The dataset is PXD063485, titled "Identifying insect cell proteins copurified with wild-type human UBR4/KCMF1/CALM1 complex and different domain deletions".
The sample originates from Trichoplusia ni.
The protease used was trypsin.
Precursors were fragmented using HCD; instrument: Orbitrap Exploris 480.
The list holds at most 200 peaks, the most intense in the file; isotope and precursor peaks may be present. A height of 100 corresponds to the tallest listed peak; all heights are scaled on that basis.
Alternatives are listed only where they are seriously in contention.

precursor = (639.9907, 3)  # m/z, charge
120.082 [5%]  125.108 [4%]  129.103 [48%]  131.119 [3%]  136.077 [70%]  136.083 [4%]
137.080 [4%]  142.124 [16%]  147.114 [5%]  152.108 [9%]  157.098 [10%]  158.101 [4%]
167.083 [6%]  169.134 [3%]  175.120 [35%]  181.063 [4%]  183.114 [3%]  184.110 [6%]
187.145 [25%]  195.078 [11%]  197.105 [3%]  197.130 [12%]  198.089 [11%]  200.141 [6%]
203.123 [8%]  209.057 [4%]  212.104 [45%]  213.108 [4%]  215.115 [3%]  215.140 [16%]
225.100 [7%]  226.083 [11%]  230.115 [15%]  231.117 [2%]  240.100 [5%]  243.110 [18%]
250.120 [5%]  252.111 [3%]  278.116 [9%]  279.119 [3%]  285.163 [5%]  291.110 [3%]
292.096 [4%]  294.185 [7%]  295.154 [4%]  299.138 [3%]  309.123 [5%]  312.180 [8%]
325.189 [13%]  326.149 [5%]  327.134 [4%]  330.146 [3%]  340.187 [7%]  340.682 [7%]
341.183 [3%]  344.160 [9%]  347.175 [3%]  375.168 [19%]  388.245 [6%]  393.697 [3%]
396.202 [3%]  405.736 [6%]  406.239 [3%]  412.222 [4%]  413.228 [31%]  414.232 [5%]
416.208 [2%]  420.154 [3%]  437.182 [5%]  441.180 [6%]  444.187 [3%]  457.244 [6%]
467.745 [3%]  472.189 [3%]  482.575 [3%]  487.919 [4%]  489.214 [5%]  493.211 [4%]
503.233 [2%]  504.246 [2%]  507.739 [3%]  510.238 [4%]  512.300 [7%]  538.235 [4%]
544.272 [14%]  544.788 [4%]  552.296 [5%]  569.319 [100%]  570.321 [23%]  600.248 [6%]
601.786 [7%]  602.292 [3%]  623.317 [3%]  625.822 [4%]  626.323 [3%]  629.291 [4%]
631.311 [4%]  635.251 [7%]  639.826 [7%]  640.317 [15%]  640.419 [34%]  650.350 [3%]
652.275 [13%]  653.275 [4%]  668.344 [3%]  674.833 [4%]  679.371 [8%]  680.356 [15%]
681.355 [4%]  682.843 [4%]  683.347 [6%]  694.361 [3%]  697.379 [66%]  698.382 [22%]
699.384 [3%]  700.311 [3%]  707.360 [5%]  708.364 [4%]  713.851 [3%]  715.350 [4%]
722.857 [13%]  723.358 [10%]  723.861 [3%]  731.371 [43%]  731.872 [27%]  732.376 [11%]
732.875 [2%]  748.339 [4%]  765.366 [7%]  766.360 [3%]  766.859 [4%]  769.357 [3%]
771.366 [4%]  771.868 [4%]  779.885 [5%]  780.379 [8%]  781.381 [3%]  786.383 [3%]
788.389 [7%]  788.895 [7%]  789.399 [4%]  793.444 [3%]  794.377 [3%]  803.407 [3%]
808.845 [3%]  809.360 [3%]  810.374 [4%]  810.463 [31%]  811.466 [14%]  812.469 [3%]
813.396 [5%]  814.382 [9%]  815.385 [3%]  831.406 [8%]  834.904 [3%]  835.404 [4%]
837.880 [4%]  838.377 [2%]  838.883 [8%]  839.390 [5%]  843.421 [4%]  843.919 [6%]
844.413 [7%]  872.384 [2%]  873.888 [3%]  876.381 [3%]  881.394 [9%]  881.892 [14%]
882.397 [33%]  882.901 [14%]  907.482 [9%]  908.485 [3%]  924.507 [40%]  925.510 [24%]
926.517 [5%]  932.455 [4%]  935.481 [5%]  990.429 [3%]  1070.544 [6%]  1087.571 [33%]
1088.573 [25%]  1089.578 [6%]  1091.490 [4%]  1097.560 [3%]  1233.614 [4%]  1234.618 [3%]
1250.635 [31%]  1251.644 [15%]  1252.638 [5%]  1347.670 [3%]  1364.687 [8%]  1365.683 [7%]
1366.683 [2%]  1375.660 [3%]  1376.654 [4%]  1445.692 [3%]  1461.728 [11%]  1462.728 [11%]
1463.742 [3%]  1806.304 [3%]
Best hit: LTQNPNYYNLQGVTHR
P(correct): 99%
Alternative assignments: none close
Modifications: none
Elemental formula: C84H128N26O26
Calculated mass: 1916.9493 Da
Share of listed intensity explained: 70%
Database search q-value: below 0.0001
Taxon: Trichoplusia ni
Residues whose order the peaks leave open: L1-T2
Peak identities:
129.10 int GV-CO
136.08 imm(Y)
137.08 imm(Y) 13C
157.10 int GV
175.12 y1
184.11 int NP-CO
187.15 a2
197.13 b2-H2O
212.10 int NP
213.11 int NP 13C
215.12 int QN-CO
215.14 b2
230.12 int TQ
231.12 int TQ 13C
243.11 int QN
250.12 int NY-CO
278.12 int NY
279.12 int NY 13C
285.16 y5++
295.15 y2-NH3
312.18 y2
325.19 b3-H2O
326.15 int NPN
327.13 int YY
340.19 y6-H2O++
340.68 y6-NH3++
341.18 y6-NH3++ 13C
344.16 int TQN
375.17 int PNY
396.20 y3-NH3
405.74 y7++
406.24 y7++ 13C
413.23 y3
414.23 y3 13C
441.18 int NYY
457.24 b4
489.21 int NPNY
512.30 y4
538.24 int PNYY
552.30 y5-NH3
569.32 y5
570.32 y5 13C
625.82 y10++
626.32 y10++ 13C
652.28 int PNYYN
653.28 int PNYYN 13C
668.34 b6
679.37 y6-H2O
680.36 y6-NH3
681.36 y6-NH3 13C
682.84 y11++
683.35 y11++ 13C
697.38 y6
698.38 y6 13C
699.38 y6 13C2
722.86 y12-NH3++
723.36 y12-NH3++ 13C
723.86 y12-NH3++ 13C2
731.37 y12++
731.87 y12++ 13C
732.38 y12++ 13C2
732.88 y12++ 13C3
765.37 int PNYYNL
779.89 y13-NH3++
788.39 y13++
788.90 y13++ 13C
789.40 y13++ 13C2
793.44 y7-NH3
803.41 a7
810.46 y7
811.47 y7 13C
812.47 y7 13C2
813.40 b7-H2O
814.38 b7-NH3
815.39 b7-NH3 13C
831.41 b7
843.42 y14-H2O++
843.92 y14-H2O++ 13C
844.41 y14-H2O++ 13C2
907.48 y8-NH3
908.49 y8-NH3 13C
924.51 y8
925.51 y8 13C
926.52 y8 13C2
1070.54 y9-NH3
1087.57 y9
1088.57 y9 13C
1089.58 y9 13C2
1091.49 b9-NH3
1233.61 y10-NH3
1234.62 y10-NH3 13C
1250.64 y10
1251.64 y10 13C
1252.64 y10 13C2
1364.69 y11
1365.68 y11 13C
1366.68 y11 13C2
1461.73 y12
1462.73 y12 13C
1463.74 y12 13C2